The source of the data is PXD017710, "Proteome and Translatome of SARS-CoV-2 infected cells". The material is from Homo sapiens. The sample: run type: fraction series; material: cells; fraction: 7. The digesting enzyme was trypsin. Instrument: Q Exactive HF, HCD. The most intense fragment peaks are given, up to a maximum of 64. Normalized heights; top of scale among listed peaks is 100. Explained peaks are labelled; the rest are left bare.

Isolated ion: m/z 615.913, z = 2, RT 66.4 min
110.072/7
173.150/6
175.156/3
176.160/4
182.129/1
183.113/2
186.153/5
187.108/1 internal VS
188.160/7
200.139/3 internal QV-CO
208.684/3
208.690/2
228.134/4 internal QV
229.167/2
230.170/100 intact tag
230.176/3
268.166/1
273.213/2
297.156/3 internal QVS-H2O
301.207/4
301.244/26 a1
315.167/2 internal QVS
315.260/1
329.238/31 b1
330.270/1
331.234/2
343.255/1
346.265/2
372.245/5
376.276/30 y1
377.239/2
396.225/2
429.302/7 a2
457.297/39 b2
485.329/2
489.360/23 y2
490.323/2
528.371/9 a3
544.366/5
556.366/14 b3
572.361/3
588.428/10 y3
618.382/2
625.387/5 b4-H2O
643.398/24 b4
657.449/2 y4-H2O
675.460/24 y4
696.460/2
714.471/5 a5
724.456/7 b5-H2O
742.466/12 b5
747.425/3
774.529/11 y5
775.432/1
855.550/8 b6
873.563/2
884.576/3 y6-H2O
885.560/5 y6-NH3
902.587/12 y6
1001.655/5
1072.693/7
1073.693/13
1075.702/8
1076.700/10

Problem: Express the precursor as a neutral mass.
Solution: 1229.811 Da [(m/z − 1.00728) × 2].

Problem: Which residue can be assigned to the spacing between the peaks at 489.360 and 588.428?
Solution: Peak-to-peak difference 99.068; matches valine (V), residue mass 99.068.

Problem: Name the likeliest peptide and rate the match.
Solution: (tmt)-VQVSVLK(tmt) [confident]

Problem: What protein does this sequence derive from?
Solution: Argininosuccinate synthase (ASS1, P00966), residues 349 to 355.

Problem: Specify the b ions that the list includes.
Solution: b1, b2, b3, b4, b5 and b6.